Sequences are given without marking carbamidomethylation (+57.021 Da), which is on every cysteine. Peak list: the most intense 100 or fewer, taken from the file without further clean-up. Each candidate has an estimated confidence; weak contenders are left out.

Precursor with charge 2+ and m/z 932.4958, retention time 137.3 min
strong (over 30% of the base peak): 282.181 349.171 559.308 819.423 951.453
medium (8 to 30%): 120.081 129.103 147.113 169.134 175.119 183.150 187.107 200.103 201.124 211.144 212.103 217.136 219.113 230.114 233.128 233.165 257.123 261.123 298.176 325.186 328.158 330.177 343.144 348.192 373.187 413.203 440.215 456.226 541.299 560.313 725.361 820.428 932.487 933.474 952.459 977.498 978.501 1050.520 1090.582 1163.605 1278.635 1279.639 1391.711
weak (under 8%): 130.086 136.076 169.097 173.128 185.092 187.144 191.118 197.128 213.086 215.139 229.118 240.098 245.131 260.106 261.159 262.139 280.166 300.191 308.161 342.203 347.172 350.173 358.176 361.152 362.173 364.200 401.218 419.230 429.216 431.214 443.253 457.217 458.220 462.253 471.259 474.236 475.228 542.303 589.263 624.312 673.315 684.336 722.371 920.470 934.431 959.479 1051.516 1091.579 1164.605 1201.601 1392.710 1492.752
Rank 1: VSLFAQQIGTPYPISDK [very high]
Calculated mass: 1862.9778 Da
Error: -0.4 ppm
Intensity explained: 45%
Cleavages seen: 12 of 16
Protein match: RNA helicase (hrpA, B4ETS2)
Organism: Proteus mirabilis
Measured neutral mass: 1862.977 Da
Residues the ladder does not order: V1-S2, F4-Q7
Annotated peaks: immonium F = 120.081 | y(1)-H2O = 129.103 | y(1)-NH3 = 130.086 | immonium Y = 136.076 | y(1) = 147.113 | b(2)-H2O = 169.097 | b(2) = 187.107 | y(2) = 262.139 | internal PIS-H2O = 280.166 | b(3)-H2O = 282.181 | internal PIS = 298.176 | b(3) = 300.191 | internal AQQ = 328.158 | internal FAQ = 347.172 | internal SLF = 348.192 | y(3) = 349.171 | y(3) M+1 = 350.173 | internal PYP = 358.176 | internal TPY = 362.173 | internal PISD = 413.203 | internal SLFA = 419.230 | y(4) = 462.253 | internal PYPI = 471.259 | internal FAQQ = 475.228 | y(5)-H2O = 541.299 | y(5)-H2O M+1 = 542.303 | y(5) = 559.308 | y(5) M+1 = 560.313 | internal PYPISD = 673.315 | y(6) = 722.371 | y(7) = 819.423 | y(7) M+1 = 820.428 | y(8) = 920.470 | y(9)-H2O = 959.479 | y(9) = 977.498 | y(9) M+1 = 978.501 | y(10) = 1090.582 | y(10) M+1 = 1091.579 | y(11)-NH3 = 1201.601
Probable co-eluting peptide: LMQTIDIVPETFNSTR (2+), giving y(1) = 175.119 | b(2) = 245.131 | b(3) = 373.187 | b(4) = 474.236 | y(5) = 624.312 | y(6) = 725.361 | y(8) = 951.453 | y(9) = 1050.520 | y(10) = 1163.605 | y(11) = 1278.635 | y(12) = 1391.711 | y(13) = 1492.752

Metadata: Species in the dataset: Candida albicans and Proteus mirabilis HI4320. Digestion protease: trypsin. Instrument for these spectra: Q Exactive HF.